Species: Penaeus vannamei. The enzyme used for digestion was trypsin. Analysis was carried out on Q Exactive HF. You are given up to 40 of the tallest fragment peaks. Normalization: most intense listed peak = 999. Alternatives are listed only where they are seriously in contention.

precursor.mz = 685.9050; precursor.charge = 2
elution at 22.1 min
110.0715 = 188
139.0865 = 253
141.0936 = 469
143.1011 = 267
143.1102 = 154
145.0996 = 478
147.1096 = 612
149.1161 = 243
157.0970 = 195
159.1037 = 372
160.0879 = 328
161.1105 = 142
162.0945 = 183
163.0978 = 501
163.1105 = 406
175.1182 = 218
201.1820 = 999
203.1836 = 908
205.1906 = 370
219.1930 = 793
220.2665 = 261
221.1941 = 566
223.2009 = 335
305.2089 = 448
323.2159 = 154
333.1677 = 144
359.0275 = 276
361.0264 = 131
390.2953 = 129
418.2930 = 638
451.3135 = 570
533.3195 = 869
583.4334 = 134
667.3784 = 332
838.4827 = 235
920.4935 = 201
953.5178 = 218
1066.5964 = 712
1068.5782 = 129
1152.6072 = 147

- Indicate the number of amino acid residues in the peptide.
  It contains 7 residues.

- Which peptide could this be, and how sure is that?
  (itraq8)-LDTGTQK(itraq8)
Conf.: strong
Next best: none close

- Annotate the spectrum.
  {"305.21": "whole tag", "390.30": "a1", "418.29": "b1", "451.31": "y1", "533.32": "b2", "838.48": "y5", "920.49": "b6", "953.52": "y6"}

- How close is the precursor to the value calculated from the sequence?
  By calculation the m/z is 685.9086, which means an error of -5.3 ppm.